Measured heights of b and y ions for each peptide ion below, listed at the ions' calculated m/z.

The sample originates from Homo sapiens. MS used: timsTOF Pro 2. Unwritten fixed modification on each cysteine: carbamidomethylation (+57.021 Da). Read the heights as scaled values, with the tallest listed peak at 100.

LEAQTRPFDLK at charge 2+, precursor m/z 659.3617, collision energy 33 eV
260.197[100] "y2"
1004.552[66] "y8"
1058.526[65] "b9"
1075.589[65] "y9"
442.230[63] "b4"
243.134[62] "b2"
375.224[61] "y3"
775.446[51] "y6"
1171.611[49] "b10"
943.500[39] "b8"
699.378[32] "b6"
876.494[24] "y7"
619.345[12] "y5"
1204.632[12] "y10"

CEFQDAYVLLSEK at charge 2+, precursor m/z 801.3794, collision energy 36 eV
1037.551[100] "y9"
589.356[58] "y5"
363.187[44] "y3"
290.081[43] "b2"
276.155[41] "y2"
1165.610[39] "y10"
1013.403[37] "b8"
437.149[37] "b3"
751.272[32] "b6"
851.487[30] "y7"
476.271[28] "y4"
1312.678[26] "y11"
688.424[25] "y6"
1126.487[24] "b9"
680.234[24] "b5"
565.208[22] "b4"
922.524[20] "y8"
914.335[16] "b7"
1239.571[4] "b10"

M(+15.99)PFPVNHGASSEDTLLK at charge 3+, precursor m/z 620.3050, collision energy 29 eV
734.376[100] "y14++"
807.910[47] "y15++"
856.436[24] "y16++"
392.164[24] "b3"
892.462[23] "y8"
805.430[20] "y7"
448.708[19] "b8++"
1020.521[19] "y10"
579.293[12] "y11++"
420.197[12] "b7++"
693.293[12] "b13++"
743.817[12] "b14++"
484.226[11] "b9++"
963.499[10] "y9"
685.849[10] "y13++"
474.329[9] "y4"
571.258[8] "b11++"
589.356[8] "y5"
702.328[8] "b6"
588.285[8] "b5"
245.095[8] "b2"
636.315[7] "y12++"
260.197[7] "y2"
510.764[7] "y10++"
1467.744[6] "y14"
856.901[6] "b16++"
1141.510[6] "b11"
800.359[6] "b15++"
373.281[5] "y3"
489.217[5] "b4"
1486.627[5] "b14"
967.445[4] "b9"
718.398[4] "y6"
839.387[4] "b7"
896.408[4] "b8"
527.742[4] "b10++"
1271.623[3] "y12"
1370.691[3] "y13"
1157.580[3] "y11"

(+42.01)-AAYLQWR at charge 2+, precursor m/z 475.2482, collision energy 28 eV
489.257[100] "y3"
602.341[41] "y4"
836.441[36] "y6"
361.198[30] "y2"
765.404[25] "y5"
348.155[14] "b3"
461.239[3] "b4"

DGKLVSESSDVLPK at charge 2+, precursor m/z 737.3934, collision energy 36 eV
414.235[100] "b4"
658.377[74] "y6"
874.452[74] "y8"
513.303[68] "b5"
244.166[67] "y2"
729.378[59] "b7"
301.151[57] "b3"
1173.636[57] "y11"
961.484[50] "y9"
1060.552[50] "y10"
745.409[49] "y7"
571.345[47] "y5"
357.250[42] "y3"
1117.537[37] "b11"
1230.621[37] "b12"
456.318[35] "y4"
600.335[34] "b6"
1018.469[30] "b10"

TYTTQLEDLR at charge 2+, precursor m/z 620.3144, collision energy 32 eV
975.511[100] "y8"
645.357[64] "y5"
532.273[61] "y4"
288.203[51] "y2"
874.463[30] "y7"
265.118[28] "b2"
366.166[22] "b3"
403.230[18] "y3"
708.356[11] "b6"
595.272[9] "b5"
773.415[7] "y6"
1138.574[3] "y9"

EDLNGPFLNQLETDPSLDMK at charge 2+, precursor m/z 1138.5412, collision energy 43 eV
1035.466[100] "y9"
472.204[95] "b4"
886.430[89] "b8"
773.346[74] "b7"
690.349[72] "y6"
506.264[71] "y4"
393.180[68] "y3"
1000.473[64] "b9"
1128.532[53] "b10"
1390.652[53] "y12"
805.376[39] "y7"
1276.609[36] "y11"
626.278[12] "b6"

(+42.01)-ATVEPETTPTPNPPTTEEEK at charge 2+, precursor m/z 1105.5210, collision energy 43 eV
443.214[100] "b4"
215.103[65] "b2"
635.288[64] "y5"
1069.505[59] "b10"
1339.638[54] "y12"
534.241[49] "y4"
770.357[49] "b7"
540.266[47] "b5"
833.389[46] "y7"
1242.585[44] "y11"
314.171[40] "b3"
871.404[34] "b8"
405.198[31] "y3"
930.441[26] "y8"
669.309[24] "b6"
736.336[24] "y6"
1141.537[10] "y10"

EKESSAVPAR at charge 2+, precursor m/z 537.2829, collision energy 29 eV
687.378[100] "y7"
600.346[74] "y6"
816.421[69] "y8"
387.187[53] "b3"
513.314[44] "y5"
343.209[43] "y3"
442.277[29] "y4"
632.289[28] "b6"

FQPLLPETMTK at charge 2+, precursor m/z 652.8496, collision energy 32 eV
1029.565[100] "y9"
706.344[52] "y6"
486.271[29] "b4"
932.512[29] "y8"
599.355[28] "b5"
276.134[27] "b2"
480.249[18] "y4"
609.291[11] "y5"
819.428[10] "y7"
1157.624[6] "y10"

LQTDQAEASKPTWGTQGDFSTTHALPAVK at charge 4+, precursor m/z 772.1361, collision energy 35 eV
757.368[100] "b14++"
643.841[93] "y12++"
786.904[77] "y15++"
586.327[73] "y11++"
736.381[72] "y14++"
672.351[71] "y13++"
586.283[69] "b5"
1024.579[62] "y10"
1074.995[62] "b20++"
242.150[61] "b2"
944.432[60] "b9"
1007.505[58] "y19++"
728.857[56] "b13++"
512.793[48] "y10++"
815.415[48] "y16++"
414.271[46] "y4"
657.320[46] "b6"
246.181[45] "y2"
458.225[44] "b4"
735.451[43] "y7"
1250.627[39] "y24++"
786.363[31] "b7"
1343.695[30] "y13"
598.392[29] "y6"
1150.587[24] "y22++"
900.432[20] "b17++"
1115.069[19] "y21++"
343.198[18] "b3"
836.499[12] "y8"

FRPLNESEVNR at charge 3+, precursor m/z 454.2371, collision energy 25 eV
604.305[100] "y5"
628.357[87] "b5"
517.273[85] "y4"
388.230[49] "y3"
514.314[46] "b4"
401.230[39] "b3"
302.656[34] "y5++"
304.177[32] "b2"
733.348[32] "y6"
289.162[29] "y2"
607.318[29] "y10++"
379.203[24] "b6++"
847.390[24] "y7"
529.267[18] "y9++"
973.474[18] "b8"
960.474[15] "y8"
757.399[13] "b6"
844.431[10] "b7"

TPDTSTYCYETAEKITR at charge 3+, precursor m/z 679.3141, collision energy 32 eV
919.417[100] "y15++"
646.388[88] "y5"
811.380[88] "y13++"
767.864[71] "y12++"
861.904[70] "y14++"
314.135[67] "b3"
635.808[67] "y10++"
717.425[59] "y6"
517.346[56] "y4"
415.182[54] "b4"
199.108[47] "b2"
947.516[40] "y8"
603.262[39] "b6"
1270.610[37] "y10"
880.888[35] "b15++"
474.261[34] "y8++"
717.340[34] "y11++"
555.793[34] "y9++"
926.356[31] "b8"
967.944[31] "y16++"
1089.419[29] "b9"
409.740[28] "y7++"
931.412[27] "b16++"
389.251[27] "y3"
818.473[25] "y7"
1110.579[21] "y9"
766.325[16] "b7"
1218.462[12] "b10"
1433.673[6] "y11"